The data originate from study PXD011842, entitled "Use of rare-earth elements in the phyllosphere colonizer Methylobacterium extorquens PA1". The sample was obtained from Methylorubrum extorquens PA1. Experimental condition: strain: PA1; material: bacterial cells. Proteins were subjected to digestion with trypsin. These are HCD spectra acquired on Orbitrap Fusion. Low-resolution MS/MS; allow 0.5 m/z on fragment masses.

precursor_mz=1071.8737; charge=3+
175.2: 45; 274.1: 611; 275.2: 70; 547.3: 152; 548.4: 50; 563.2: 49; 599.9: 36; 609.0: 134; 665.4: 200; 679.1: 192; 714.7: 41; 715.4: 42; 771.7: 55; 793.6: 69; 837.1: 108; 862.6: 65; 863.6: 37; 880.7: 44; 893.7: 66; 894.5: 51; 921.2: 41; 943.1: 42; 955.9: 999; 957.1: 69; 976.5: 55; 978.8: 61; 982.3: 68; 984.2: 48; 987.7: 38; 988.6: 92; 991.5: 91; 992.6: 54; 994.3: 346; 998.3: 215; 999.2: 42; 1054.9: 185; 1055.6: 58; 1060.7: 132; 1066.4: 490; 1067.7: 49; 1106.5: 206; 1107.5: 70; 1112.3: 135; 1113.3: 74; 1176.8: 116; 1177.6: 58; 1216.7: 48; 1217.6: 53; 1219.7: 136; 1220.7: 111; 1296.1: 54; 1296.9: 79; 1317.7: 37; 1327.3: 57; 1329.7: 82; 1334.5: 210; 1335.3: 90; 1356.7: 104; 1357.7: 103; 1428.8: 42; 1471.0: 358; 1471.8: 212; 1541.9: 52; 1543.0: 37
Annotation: y1+ +R at 175.2; y2+ +V at 274.1; y5+ +SAD at 547.3; y8+ +SLD at 862.6; y9+ +E at 991.5; y10+ +D at 1106.5; y11+ +L at 1219.7; y12+ +H at 1356.7; y12++ at 679.1; y14++ +TQ at 793.6; y15++ +S at 837.1; y16++ +L at 893.7; y17++ +V at 943.1; y26+++ at 955.9; y27+++ +N(+0.98) at 994.3; b5+ at 563.2; b11+ at 1216.7; b11++ at 609.0; b12+ +I at 1329.7; b12++ at 665.4; b13+ +V at 1428.8; b14+ +L at 1541.9; b14++ at 771.7; b18++ at 998.3; b20++ +LD at 1112.3; b21++ +E at 1176.8; b24++ +SLD at 1334.5; b27++ +SAD at 1471.0; b19++ or y19-H2O++ at 1054.9; y5+ M+1 at 548.4; y8+ M+1 at 863.6; y9+ M+1 at 992.6; y10+ M+1 at 1107.5; y11+ M+1 at 1220.7; y12+ M+1 at 1357.7; b14+ M+1 at 1543.0
Proposed peptides:
1) YAN(+0.98)GRPVEVTQIVLSTQHLDESLDSADVR: 90%
Chemical formula: C137H221N39O50; Backbone bonds with an ion: 16 of 28; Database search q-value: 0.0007; From protein: S-adenosylmethionine synthase (metK, A9W731); Protein positions: 178-206; Neutral mass: 3212.599 Da; Order not shown by the fragments: Y1-A2, G4-R5, P6-Q11, T16-Q17, S22-D24, S25-D27